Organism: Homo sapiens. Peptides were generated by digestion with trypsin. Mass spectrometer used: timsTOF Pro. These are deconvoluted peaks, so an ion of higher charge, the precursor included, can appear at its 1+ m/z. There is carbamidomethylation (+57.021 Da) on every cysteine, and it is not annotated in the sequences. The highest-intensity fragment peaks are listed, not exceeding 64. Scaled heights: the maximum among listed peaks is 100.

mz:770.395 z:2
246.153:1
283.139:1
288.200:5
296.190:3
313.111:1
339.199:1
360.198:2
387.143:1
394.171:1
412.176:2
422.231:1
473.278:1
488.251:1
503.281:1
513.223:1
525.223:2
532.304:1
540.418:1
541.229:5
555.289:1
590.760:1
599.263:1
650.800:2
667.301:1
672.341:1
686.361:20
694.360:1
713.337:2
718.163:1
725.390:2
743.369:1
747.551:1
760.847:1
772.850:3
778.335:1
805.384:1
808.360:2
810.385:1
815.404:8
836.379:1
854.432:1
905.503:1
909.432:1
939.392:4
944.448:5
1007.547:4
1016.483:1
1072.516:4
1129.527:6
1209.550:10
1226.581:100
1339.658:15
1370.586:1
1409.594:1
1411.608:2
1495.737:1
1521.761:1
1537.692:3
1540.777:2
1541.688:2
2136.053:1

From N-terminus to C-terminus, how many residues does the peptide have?
The peptide has 13 residues.

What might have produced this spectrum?
VTLPGQEEPWDIR (confidence 99%)

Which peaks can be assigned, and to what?
mz,ion
283.139,PGQ internal
288.200,y2
541.229,PGQEE internal
686.361,y5
725.390,b7
815.404,y6
854.432,b8
944.448,y7
1072.516,y8
1129.527,y9
1209.550,y10-NH3
1226.581,y10
1339.658,y11